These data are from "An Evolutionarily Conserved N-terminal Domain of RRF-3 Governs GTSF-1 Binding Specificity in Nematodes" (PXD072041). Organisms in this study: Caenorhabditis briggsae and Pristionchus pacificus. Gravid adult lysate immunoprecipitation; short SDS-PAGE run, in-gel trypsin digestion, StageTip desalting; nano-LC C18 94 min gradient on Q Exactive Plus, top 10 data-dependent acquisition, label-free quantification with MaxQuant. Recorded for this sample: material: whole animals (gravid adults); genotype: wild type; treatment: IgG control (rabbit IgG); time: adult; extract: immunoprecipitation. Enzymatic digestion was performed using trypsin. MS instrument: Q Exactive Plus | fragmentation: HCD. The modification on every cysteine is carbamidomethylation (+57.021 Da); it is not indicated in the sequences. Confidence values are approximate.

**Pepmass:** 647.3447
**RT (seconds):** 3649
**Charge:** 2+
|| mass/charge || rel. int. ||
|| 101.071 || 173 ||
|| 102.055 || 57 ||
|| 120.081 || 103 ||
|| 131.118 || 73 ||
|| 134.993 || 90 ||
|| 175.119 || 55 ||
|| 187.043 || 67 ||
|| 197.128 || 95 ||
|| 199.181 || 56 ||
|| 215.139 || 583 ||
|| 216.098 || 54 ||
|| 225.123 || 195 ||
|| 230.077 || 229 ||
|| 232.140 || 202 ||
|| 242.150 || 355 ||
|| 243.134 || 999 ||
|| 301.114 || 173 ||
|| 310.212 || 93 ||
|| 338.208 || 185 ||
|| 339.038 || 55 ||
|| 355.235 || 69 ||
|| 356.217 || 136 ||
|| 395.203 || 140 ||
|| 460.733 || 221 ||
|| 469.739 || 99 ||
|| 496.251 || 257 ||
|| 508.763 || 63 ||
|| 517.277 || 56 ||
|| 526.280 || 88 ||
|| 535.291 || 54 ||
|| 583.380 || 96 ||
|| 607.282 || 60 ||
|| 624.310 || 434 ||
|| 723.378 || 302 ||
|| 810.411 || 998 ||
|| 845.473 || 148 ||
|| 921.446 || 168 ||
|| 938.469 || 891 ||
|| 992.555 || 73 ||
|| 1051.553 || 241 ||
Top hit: ELIQSVQTYGR
Match confidence: 0.99
Formula: C56H92N16O19 | Calculated monoisotopic mass: 1292.6725 Da | Share of listed intensity explained: 83%
Ion assignments:
175.119	y1
232.140	y2
395.203	y3
496.251	y4
624.310	y5
723.378	y6
810.411	y7
938.469	y8
469.739	y8^2
1051.553	y9
526.280	y9^2
243.134	b2
356.217	b3
607.282	y5-NH3
921.446	y8-NH3
460.733	y8-H2O^2
517.277	y9-H2O^2
225.123	b2-H2O
338.208	b3-H2O
102.055	a1
215.139	a2
216.098	QS internal
242.150	IQ internal
355.235	LIQ internal
101.071	immonium Q